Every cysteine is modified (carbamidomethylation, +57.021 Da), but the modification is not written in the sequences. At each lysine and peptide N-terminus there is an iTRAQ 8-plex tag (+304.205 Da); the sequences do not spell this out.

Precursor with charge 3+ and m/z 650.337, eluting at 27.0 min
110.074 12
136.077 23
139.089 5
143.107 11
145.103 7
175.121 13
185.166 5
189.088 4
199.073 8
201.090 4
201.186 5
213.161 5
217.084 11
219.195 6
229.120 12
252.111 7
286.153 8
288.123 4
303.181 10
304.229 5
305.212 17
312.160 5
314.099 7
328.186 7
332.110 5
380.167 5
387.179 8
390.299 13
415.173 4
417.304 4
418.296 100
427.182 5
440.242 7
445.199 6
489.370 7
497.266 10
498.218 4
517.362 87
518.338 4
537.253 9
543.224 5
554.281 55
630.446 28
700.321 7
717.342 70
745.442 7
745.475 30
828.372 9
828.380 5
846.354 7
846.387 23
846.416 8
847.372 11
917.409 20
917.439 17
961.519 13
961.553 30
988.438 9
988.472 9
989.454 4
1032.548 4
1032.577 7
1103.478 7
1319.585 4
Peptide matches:
#1 IVLDTDAAEYGGHQR (confident)
Modifications: only the fixed ones
Elemental formula: C77[13C]7H133N24[15N]O28
Calculated mass: 1947.9957 Da
Matched intensity: 80%
Backbone bonds with an ion: 14 of 14
Protein: 1,4-alpha-glucan-branching enzyme (GBE1, Q6T308)
Order not fixed by the main ion series: none
Identified fragments: 175.121: y1, 303.181: y2, 440.242: y3, 497.266: y4, 554.281: y5, 717.342: y6, 846.387: y7, 917.409: y8, 988.472: y9, 1103.478: y10, 1319.585: y12, 418.296: b1, 517.362: b2, 630.446: b3, 745.475: b4, 961.553: b6, 1032.577: b7, 286.153: y2-NH3, 537.253: y5-NH3, 700.321: y6-NH3, 828.372: y7-H2O, 390.299: a1, 489.370: a2, 185.166: int VL-CO, 189.088: int DT-CO, 199.073: int DT-H2O, 213.161: int VL, 217.084: int DT, 229.120: int LD, 252.111: int GGH, 314.099: int DTD-H2O, 328.186: int VLD, 332.110: int DTD, 380.167: int GGHQ, 415.173: int YGGH, 110.074: imm(H), 136.077: imm(Y), 305.212: whole tag

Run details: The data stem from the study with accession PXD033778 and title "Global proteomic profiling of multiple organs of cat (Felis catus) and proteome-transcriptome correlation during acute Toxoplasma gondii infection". Organism of origin: Felis catus. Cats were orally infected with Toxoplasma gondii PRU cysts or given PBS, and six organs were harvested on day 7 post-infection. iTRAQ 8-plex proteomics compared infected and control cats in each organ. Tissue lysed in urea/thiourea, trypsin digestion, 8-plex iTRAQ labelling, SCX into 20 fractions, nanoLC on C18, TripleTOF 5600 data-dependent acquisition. Digestion was done with trypsin. Source instrument: TripleTOF 5600.